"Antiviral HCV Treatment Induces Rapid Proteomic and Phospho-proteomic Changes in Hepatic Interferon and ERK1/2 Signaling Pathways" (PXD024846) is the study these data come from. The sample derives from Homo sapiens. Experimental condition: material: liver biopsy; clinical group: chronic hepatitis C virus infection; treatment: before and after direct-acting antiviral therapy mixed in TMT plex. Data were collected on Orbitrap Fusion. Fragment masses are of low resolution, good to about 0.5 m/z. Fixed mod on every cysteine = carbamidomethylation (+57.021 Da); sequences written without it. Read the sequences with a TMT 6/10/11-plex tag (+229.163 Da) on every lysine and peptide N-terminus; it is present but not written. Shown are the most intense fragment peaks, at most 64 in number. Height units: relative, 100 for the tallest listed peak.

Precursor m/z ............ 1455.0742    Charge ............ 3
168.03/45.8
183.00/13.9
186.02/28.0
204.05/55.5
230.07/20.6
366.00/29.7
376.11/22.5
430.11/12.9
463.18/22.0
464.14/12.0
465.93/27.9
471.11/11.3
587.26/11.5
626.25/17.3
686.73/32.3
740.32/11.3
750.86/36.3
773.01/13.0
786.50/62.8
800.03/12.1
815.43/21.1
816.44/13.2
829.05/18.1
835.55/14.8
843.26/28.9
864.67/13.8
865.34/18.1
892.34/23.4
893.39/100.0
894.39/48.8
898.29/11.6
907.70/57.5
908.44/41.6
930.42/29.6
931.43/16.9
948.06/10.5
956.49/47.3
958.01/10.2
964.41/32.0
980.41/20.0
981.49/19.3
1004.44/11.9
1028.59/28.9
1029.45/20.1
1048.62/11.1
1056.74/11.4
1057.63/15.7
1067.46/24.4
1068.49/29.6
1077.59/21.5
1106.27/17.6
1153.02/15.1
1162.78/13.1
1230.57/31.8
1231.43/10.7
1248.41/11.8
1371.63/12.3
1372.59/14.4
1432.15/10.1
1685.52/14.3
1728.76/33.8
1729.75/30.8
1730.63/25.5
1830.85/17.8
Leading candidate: KLDDQS[Phospho]EDEALELEGPLITPGSGSIYSSPGLYSK [confident]
PTMs: phosphorylation on S6 | Calculated monoisotopic mass: 4362.2016 Da | Share of listed intensity explained: 56% | Backbone bonds with an ion: 15 of 33 | Residues whose order the peaks leave open: L2-D3, Q5-E9, L13-T19, P20-I25, P29-L31
Matched peaks:
168.03/45.8 <n/a>
183.00/13.9 <n/a>
186.02/28.0 <n/a>
204.05/55.5 <n/a>
230.07/20.6 <n/a>
366.00/29.7 <n/a>
376.11/22.5 <y1>
430.11/12.9 <n/a>
463.18/22.0 <y2>
464.14/12.0 <n/a>
465.93/27.9 <b4(2+)>
471.11/11.3 <n/a>
587.26/11.5 <b1>
626.25/17.3 <y3>
686.73/32.3 <b8-H3PO4(2+)>
740.32/11.3 <n/a>
750.86/36.3 <b9-H3PO4(2+)>
773.01/13.0 <n/a>
786.50/62.8 <b10-H3PO4(2+)>
800.03/12.1 <b9(2+)>
815.43/21.1 <b3>
816.44/13.2 <b3 13C>
829.05/18.1 <n/a>
835.55/14.8 <b10(2+)>
843.26/28.9 <n/a>
864.67/13.8 <n/a>
865.34/18.1 <n/a>
892.34/23.4 <b11(2+)>
893.39/100.0 <y6>
894.39/48.8 <y6 13C>
898.29/11.6 <n/a>
907.70/57.5 <b12-H3PO4(2+)>
908.44/41.6 <n/a>
930.42/29.6 <b4>
931.43/16.9 <b4 13C>
948.06/10.5 <n/a>
956.49/47.3 <b12(2+)>
958.01/10.2 <n/a>
964.41/32.0 <b13-H3PO4(2+)>
980.41/20.0 <y7>
981.49/19.3 <n/a>
1004.44/11.9 <n/a>
1028.59/28.9 <y18(2+) or b14-H3PO4(2+)>
1029.45/20.1 <n/a>
1048.62/11.1 <n/a>
1056.74/11.4 <n/a>
1057.63/15.7 <n/a>
1067.46/24.4 <y8>
1068.49/29.6 <n/a>
1077.59/21.5 <b14(2+) or y19(2+)>
1106.27/17.6 <n/a>
1153.02/15.1 <n/a>
1162.78/13.1 <n/a>
1230.57/31.8 <y9>
1231.43/10.7 <y9 13C>
1248.41/11.8 <n/a>
1371.63/12.3 <b8-H3PO4>
1372.59/14.4 <n/a>
1432.15/10.1 <n/a>
1685.52/14.3 <n/a>
1728.76/33.8 <y15>
1729.75/30.8 <y15 13C>
1730.63/25.5 <n/a>
1830.85/17.8 <n/a>